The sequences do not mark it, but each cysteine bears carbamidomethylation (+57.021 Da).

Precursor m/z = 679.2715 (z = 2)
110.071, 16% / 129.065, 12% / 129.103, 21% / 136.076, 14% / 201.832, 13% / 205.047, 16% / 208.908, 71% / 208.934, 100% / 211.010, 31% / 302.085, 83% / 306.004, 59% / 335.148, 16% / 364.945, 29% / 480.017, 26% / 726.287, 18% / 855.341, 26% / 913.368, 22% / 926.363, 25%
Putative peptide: SSEQAEDEFCR, probable, 90%
Precursor error: +2.4 ppm
Measured neutral mass: 1356.528 Da
Fragment matches:
335.148 → y2
726.287 → y5
855.341 → y6
926.363 → y7

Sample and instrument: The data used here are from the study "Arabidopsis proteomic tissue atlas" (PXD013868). Organism: Arabidopsis thaliana. Sample conditions: strain: Columbia-0; genotype: wild type. Digestion enzyme: trypsin. Instrument: Q Exactive HF, HCD.